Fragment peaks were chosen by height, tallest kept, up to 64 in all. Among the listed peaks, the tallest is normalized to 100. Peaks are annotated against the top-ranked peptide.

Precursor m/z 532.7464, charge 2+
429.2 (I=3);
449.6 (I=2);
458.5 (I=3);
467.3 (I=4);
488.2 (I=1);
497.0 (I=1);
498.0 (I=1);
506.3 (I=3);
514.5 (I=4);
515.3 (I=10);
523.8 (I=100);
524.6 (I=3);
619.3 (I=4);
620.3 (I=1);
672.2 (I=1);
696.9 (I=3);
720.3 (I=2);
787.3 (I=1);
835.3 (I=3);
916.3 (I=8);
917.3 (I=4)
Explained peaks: 619.3 y5, 835.3 y7 +DT, 467.3 b8(2+), 429.2 b4-NH3, 916.3 b8-NH3, 515.3 b5-H2O or y4-NH3, 523.8 precursor-H2O(2+), 620.3 y5 M+1, 917.3 b8-NH3 M+1
Ranked matches:
#1 QTDTSRDEL	very high
Error: +0.1 ppm; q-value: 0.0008

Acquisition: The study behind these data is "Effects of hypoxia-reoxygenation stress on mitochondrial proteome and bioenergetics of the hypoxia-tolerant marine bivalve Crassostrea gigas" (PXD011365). Sampled organism(s): Magallana gigas. Recorded for this sample: material: gill mitochondria; extract: phosphoprotein-enriched mitochondrial proteins. The sample was digested using trypsin. MS2 resolution: low (0.5 m/z tolerance).